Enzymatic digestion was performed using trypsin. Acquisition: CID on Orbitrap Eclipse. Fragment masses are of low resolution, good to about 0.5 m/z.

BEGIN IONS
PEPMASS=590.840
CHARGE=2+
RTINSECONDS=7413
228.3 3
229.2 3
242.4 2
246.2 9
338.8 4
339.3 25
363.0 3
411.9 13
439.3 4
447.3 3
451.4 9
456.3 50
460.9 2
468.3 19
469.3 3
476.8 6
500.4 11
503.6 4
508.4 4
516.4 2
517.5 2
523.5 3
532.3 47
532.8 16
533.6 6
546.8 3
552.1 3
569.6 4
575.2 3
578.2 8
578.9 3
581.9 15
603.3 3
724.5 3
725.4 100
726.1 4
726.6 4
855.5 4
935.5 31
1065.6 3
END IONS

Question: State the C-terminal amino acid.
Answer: Residue: valine (V).

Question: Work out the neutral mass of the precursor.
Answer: 1179.665 Da, the result of (m/z minus 1.00728) times 2.

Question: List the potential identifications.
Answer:
1) [TMTpro]-AAMFPLQV	98%

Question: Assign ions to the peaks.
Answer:
- y2, 246.2
- y4-NH3, 439.3
- b2, 447.3
- y4, 456.3
- b3, 578.2
- parent-H2O++, 581.9
- y5, 603.3
- b4, 725.4
- b6, 935.5

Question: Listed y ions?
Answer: y2, y4 and y5.

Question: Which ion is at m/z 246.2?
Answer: Ion y2 is the peak at m/z 246.2: the last 2 residues (QV), charge 1+.